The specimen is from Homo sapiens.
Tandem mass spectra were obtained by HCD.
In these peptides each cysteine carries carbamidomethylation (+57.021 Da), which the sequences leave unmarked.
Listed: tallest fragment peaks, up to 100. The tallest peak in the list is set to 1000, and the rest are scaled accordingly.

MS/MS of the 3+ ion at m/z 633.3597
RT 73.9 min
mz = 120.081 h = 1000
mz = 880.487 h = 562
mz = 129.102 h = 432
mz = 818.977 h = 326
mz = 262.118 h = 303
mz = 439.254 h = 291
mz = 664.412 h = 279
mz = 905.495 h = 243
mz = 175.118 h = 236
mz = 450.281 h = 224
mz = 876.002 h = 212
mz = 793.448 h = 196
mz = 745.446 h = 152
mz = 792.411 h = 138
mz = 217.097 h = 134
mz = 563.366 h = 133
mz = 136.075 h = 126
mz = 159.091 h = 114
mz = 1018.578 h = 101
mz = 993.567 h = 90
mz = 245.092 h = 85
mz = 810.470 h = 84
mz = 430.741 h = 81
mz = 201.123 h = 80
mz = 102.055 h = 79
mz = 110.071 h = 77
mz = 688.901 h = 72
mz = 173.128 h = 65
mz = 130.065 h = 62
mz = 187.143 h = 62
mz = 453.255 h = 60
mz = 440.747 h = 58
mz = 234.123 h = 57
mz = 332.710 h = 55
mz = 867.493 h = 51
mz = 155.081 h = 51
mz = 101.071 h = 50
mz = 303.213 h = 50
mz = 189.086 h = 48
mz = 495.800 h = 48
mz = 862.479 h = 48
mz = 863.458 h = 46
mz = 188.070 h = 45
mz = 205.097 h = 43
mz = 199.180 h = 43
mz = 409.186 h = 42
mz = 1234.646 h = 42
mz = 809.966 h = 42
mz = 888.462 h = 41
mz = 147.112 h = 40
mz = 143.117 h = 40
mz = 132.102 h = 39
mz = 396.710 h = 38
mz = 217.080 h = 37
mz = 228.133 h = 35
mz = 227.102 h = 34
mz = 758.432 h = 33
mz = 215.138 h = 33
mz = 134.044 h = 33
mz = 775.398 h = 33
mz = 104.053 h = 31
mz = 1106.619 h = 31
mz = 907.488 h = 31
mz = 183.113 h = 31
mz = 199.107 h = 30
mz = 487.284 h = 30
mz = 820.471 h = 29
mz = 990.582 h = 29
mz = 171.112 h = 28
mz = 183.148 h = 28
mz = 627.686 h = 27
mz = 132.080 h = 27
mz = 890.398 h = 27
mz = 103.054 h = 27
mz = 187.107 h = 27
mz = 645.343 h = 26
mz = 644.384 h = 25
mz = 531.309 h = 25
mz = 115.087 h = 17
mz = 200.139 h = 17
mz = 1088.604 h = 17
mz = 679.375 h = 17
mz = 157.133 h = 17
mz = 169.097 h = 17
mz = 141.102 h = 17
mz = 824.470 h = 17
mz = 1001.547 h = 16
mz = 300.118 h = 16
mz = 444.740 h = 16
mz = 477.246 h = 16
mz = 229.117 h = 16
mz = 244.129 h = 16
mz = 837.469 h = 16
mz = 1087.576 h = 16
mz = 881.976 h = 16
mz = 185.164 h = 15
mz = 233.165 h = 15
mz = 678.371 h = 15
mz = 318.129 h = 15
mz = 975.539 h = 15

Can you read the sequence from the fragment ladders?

The precursor has m/z 633.3597 and charge 3+, which gives a neutral mass of 1897.057 Da.

The y-ion series, read from the C-terminus, with a start of 19.018 (water plus a proton):
y1 175.118: +156.100 = R
y2 303.213: +128.095 = K
y3 450.281: +147.068 = F
y4 563.366: +113.085 = L/I
y5 664.412: +101.046 = T
y6 793.448: +129.036 = E
y7 880.487: +87.039 = S
y8 993.567: +113.080 = L/I
MH+ exceeds the last y ion by 904.50, corresponding to an unread stretch

b series, reading in from the N-terminus, initial value a proton (1.007):
b2 262.118: +261.111 = possibly F + N (order not shown)
b3 409.186: +147.068 = F
b5 678.371: +269.185 = possibly L/I + R (order not shown)
b6 792.411: +114.040 = N
b7 905.495: +113.084 = L/I
b8 1018.578: +113.083 = L/I
b10 1234.646: +216.068 = possibly D + T, or E + S (order not shown)

That gives (261.111 Da)F(269.185 Da)NLLSETLFKR; these steps do not settle the rest. Mass does not tell L from I, so L stands for either.

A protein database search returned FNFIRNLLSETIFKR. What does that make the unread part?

261.111 Da is FN, whose residues add up to 261.111.
269.185 Da is IR, whose residues add up to 269.185.
Whole peptide: calculated 1897.057 Da, measured 1897.057.

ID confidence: secure
Fragment ions: y1 +R at 175.118 | y2 +K at 303.213 | y3 +F at 450.281 | y4 +I at 563.366 | y5 +T at 664.412 | y5++ at 332.710 | y6 +E at 793.448 | y7 +S at 880.487 | y7++ at 440.747 | y8 +L at 993.567 | y11++ +RNL at 688.901 | y12++ +I at 745.446 | y13++ +F at 818.977 | y14++ +N at 876.002 | b2 +FN at 262.118 | b3 +F at 409.186 | b5 +IR at 678.371 | b6 +N at 792.411 | b6++ at 396.710 | b7 +L at 905.495 | b7++ at 453.255 | b8 +L at 1018.578 | b10 +SE at 1234.646 | b14++ at 862.479 | y7-NH3 at 863.458 | y13-H2O++ at 809.966 | y13-NH3++ at 810.470 | y14-NH3++ at 867.493 | b2-NH3 at 245.092 | b7-NH3 at 888.462 | b7-NH3++ at 444.740 | b8-NH3 at 1001.547 | a2 at 234.123 | a8 at 990.582 | prec-NH3+++ at 627.686 | int(LS-CO) at 173.128 | int(LS-H2O) at 183.113 | int(TI-CO) at 187.143 | int(SE-CO) at 189.086 | int(NL-CO) at 200.139 | int(LS) at 201.123 | int(TI) at 215.138 | int(SE) at 217.080 | int(NL) at 228.133 | int(SET-H2O) at 300.118 | int(SET) at 318.129 | immonium E at 102.055 | immonium F at 120.081